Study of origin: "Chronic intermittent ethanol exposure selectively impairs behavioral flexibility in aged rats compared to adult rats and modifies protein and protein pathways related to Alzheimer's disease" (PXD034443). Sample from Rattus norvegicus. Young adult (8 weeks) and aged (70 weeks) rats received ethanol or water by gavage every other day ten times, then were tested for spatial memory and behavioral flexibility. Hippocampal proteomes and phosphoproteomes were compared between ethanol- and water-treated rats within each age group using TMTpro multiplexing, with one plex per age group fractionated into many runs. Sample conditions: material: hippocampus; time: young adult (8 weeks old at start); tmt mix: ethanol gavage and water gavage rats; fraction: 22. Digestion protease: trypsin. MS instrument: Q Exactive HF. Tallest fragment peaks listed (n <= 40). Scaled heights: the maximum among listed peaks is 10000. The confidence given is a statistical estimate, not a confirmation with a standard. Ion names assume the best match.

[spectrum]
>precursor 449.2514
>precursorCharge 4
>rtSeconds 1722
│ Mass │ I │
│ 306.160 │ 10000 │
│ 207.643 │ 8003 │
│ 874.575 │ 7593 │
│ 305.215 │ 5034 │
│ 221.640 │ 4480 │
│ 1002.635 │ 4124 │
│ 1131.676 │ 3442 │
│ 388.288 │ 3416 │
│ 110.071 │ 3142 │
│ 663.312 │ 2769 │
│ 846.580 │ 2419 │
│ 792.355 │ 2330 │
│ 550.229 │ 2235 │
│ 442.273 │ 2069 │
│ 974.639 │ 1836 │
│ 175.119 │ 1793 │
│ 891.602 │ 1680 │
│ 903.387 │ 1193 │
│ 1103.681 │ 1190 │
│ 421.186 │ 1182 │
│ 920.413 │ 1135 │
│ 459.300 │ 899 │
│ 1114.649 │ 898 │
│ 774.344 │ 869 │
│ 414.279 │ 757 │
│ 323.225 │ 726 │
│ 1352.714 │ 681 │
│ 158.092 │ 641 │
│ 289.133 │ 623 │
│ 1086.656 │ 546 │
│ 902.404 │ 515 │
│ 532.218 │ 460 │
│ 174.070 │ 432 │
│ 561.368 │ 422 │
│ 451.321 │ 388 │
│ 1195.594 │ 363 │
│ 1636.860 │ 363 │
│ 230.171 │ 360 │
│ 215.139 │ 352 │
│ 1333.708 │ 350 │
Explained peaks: 306.160 (y2), 874.575 (b2), 305.215 (whole tag), 221.640 (b1++), 1002.635 (b3), 1131.676 (b4), 110.071 (Imm-H), 663.312 (y5), 846.580 (a2), 792.355 (y6), 550.229 (y4), 442.273 (b1), 974.639 (a3), 175.119 (y1), 903.387 (y7-NH3), 1103.681 (a4), 421.186 (y3), 920.413 (y7), 1114.649 (b4-NH3), 774.344 (y6-H2O), 414.279 (a1), 1352.714 (y8), 158.092 (y1-NH3), 289.133 (y2-NH3), 902.404 (y7-H2O), 532.218 (y4-H2O), 561.368 (internal K[+304.2071]Q)
Likeliest peptide: [+304.2071]-HK[+304.2071]QELEDMR [secure, 99%]
Explained intensity: 78%; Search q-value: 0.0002; Measured neutral mass: 1792.976 Da; Stretches of unproven order: none